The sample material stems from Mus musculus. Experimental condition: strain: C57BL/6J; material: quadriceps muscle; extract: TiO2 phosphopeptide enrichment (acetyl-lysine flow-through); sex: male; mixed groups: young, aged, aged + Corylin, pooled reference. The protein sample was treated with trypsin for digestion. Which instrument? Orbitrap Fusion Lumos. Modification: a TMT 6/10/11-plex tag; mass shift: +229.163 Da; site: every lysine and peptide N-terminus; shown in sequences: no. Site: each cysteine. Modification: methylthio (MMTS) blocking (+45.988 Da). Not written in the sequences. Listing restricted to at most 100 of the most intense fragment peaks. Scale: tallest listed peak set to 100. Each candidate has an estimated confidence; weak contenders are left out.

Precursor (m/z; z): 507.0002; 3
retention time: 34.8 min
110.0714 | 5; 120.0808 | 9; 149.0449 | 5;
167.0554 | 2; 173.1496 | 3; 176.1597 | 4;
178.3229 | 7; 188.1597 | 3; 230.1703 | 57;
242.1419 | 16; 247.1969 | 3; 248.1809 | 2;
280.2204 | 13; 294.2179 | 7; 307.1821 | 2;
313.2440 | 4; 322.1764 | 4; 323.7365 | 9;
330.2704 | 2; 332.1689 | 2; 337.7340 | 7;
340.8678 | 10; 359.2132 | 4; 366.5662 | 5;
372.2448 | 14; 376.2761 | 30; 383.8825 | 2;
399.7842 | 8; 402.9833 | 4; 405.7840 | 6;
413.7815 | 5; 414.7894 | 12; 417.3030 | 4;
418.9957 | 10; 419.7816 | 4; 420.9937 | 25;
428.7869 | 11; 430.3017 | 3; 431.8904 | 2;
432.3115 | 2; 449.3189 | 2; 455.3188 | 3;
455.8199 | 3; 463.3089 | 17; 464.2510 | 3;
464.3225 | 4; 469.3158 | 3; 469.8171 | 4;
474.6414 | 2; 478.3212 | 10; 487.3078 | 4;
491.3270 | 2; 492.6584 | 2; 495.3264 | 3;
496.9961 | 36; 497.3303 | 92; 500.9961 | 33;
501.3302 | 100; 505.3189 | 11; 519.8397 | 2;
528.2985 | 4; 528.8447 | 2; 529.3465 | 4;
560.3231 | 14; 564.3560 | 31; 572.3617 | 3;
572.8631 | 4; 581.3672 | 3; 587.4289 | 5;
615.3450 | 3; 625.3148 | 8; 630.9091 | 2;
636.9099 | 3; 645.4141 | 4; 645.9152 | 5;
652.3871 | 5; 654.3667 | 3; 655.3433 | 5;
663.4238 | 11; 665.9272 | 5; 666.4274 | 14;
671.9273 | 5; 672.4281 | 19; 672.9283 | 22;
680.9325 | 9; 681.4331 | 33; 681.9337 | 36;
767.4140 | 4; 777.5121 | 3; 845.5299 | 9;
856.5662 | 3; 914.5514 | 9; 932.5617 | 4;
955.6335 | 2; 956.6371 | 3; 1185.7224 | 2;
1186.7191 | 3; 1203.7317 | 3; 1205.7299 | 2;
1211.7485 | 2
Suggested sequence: KSS[Dehydrated]LVTSK (prob. 0.90)
Formula: C60[13C]12H126N13[15N]3O18; Precursor mass error: +2.5 ppm; Explained intensity: 29%; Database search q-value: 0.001; Organism: Mus musculus
Fragment annotation:
whole tag	230.1703
b1++	294.2179
b2++	337.7340
b3++	372.2448
y1+	376.2761
b4-H2O++	419.7816
b4++	428.7869
y2+	463.3089
b5-H2O++	469.3158
b5++	478.3212
prec-H2O+++	500.9961
b6-H2O++	519.8397
b6++	528.8447
y3+	564.3560
b7++	572.3617
b1+	587.4289
y4-H2O+	645.4141
y4+	663.4238
y6+	845.5299
b4+	856.5662
y7-H2O+	914.5514
y7+	932.5617
b5+	955.6335
b5+ isotope	956.6371